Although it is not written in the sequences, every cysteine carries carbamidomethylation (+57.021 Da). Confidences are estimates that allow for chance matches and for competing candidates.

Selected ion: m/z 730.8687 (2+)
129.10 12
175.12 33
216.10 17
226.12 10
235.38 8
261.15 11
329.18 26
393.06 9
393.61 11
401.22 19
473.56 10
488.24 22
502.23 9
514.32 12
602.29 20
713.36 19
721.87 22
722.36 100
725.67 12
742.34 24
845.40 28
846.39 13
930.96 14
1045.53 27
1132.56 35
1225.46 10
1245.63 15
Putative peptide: QSLSSIDKNPSER
Chance of being right: 0.98
Modifications: none
Mass error: -2.6 ppm
Share of listed intensity explained: 66%
Protein match: Brefeldin A-inhibited guanine nucleotide-exchange protein 2 (ARFGEF2, Q9Y6D5)
Organism: Homo sapiens
Stretches of unproven order: Q1-S2, S5-I6, D7-K8, P10-E12
Explained peaks: {"722.36": "precursor-NH3++", "1132.56": "y10", "175.12": "y1", "845.40": "y7", "1045.53": "y9", "329.18": "b3", "721.87": "precursor-H2O++", "488.24": "y4", "602.29": "y5", "713.36": "b7-H2O", "216.10": "b2", "1245.63": "y11"}

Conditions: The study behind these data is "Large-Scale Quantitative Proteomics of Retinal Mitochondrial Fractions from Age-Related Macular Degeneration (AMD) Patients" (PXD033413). The sample was sourced from Homo sapiens. The protease used was trypsin. The spectra were recorded on Orbitrap Fusion Lumos.